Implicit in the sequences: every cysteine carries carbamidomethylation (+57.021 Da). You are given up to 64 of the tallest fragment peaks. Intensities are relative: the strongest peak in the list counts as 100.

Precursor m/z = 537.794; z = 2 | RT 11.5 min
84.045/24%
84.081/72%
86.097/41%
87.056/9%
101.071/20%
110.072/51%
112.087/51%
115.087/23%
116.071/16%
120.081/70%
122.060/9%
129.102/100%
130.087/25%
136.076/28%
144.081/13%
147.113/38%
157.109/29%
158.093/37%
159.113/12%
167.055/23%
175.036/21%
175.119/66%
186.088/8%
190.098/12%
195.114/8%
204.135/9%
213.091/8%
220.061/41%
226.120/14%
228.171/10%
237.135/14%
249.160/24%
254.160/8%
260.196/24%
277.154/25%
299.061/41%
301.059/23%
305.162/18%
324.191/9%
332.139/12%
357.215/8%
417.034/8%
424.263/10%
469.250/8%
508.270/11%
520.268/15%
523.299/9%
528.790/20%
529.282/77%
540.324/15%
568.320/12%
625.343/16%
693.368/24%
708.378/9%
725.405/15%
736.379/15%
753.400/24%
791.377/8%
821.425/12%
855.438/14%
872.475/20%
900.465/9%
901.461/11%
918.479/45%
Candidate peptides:
1) RPQSVGQFR: 0.99
Matched intensity: 44%
Bonds covered: 8 of 8
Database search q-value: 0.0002
Organism: Saccharomyces cerevisiae
Observed mass: 1073.573 Da
Stretches of unproven order: none
Assigned peaks: precursor-NH3++ (529.282) | imm F (120.081) | y1 (175.119) | imm R-NH3 (112.087) | y8 (918.479) | y1-NH3 (158.093) | y1-H2O (157.109) | imm Q-NH3 (84.045) | y6 (693.368) | b7 (753.400) | precursor-H2O++ (528.790) | a8 (872.475) | imm Q (101.071) | y2-NH3 (305.162) | b6 (625.343) | a5 (540.324) | b7-NH3 (736.379) | a7 (725.405) | b2-NH3 (237.135) | b5 (568.320) | y7 (821.425) | y8-NH3 (901.461) | b8 (900.465) | b2 (254.160) | b4 (469.250)

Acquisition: The origin of the sample is Saccharomyces cerevisiae. The sample: strain: BY4741; material: anti-HA immunoprecipitate of cell lysate; genotype: rub1 deletion expressing HA-tagged P. falciparum NEDD8; treatment: anti-HA immunoprecipitation; medium: YPD; extract: in-gel tryptic digest. The digestion used trypsin. Instrument = Q Exactive HF; fragmentation = HCD.